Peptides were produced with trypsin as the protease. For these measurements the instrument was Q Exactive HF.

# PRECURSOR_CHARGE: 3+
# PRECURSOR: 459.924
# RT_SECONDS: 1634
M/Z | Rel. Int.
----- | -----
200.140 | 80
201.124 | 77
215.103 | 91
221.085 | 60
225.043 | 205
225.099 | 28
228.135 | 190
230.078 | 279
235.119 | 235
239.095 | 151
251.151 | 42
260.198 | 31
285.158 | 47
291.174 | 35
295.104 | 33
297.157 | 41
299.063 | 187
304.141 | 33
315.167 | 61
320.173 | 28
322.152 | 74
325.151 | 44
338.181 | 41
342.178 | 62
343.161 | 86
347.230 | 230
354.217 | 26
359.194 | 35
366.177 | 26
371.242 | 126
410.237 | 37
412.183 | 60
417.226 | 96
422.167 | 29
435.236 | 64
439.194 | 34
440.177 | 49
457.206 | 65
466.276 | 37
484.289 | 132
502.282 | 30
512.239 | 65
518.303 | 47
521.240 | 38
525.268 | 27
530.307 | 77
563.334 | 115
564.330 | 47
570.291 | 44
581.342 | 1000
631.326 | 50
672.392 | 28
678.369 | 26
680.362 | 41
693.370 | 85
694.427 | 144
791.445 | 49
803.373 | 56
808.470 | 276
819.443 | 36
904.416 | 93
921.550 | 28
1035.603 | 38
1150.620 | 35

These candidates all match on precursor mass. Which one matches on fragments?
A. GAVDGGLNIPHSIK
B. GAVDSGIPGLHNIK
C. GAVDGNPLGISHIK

A: GAVDGGLNIPHSIK. How many b and y ions match? 15 for A, 6 for B and 7 for C.

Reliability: very high, 99%
What each peak is: 581.342 [y5], 230.078 [internal-DGG], 808.470 [y7], 235.119 [internal-PH], 347.230 [y3], 228.135 [b3], 694.427 [y6], 484.289 [y4], 563.334 [y5-H2O], 215.103 [internal-VD], 343.161 [b4], 200.140 [a3], 201.124 [internal-SI], 322.152 [internal-PHS], 457.206 [b6], 435.236 [internal-IPHS], 342.178 [internal-GGLN], 315.167 [a4], 791.445 [y7-NH3], 285.158 [internal-GLN], 518.303 [y10++], 570.291 [b7], 325.151 [b4-H2O], 338.181 [internal-HSI], 1035.603 [y10], 466.276 [y4-H2O], 1150.620 [y11], 291.174 [y5++], 439.194 [b6-H2O], 304.141 [internal-PHS-H2O], 260.198 [y2], 225.099 [internal-HS], 320.173 [internal-HSI-H2O], 921.550 [y8]
Likely interfering peptide: ILLHTGDEMPVR [z=3] - 371.242 [y3], 502.282 [y4], 631.326 [y5], 803.373 [y7], 904.416 [y8]